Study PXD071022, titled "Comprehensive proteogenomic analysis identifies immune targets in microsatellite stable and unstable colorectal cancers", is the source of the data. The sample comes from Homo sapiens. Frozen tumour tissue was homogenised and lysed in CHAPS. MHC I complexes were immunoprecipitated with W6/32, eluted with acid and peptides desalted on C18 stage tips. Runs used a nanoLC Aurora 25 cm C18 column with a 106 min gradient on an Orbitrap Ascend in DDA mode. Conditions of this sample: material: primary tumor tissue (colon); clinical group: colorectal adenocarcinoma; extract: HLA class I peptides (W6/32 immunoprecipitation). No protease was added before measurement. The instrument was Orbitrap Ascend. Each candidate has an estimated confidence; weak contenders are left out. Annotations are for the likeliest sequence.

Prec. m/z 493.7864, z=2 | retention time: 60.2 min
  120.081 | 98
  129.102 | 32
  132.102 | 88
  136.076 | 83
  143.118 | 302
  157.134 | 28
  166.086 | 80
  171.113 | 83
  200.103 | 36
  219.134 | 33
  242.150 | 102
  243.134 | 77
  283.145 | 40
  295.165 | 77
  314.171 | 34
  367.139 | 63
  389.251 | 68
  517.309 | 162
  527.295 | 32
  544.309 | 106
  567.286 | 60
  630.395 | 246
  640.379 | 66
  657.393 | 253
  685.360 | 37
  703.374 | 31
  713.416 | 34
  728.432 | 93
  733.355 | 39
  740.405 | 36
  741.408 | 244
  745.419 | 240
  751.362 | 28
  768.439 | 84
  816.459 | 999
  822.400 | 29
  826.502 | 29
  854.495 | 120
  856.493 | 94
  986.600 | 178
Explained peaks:
m/z 132.102: y1
m/z 143.118: a2
m/z 171.113: b2
m/z 219.134: y2
m/z 242.150: b3
m/z 243.134: internal EL
m/z 527.295: b5
m/z 640.379: b6
m/z 745.419: y6
m/z 768.439: b7
m/z 816.459: y7
Rank 1: GLARELQSL 98%
Mods: none | Calculated mass: 985.5556 Da | Precursor mass error: +2.6 ppm | Intensity explained: 46% | Bond coverage: 6 of 8 | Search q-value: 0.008 | Protein match: Multimerin-2 (MMRN2, Q9H8L6) | Protein's organism: Homo sapiens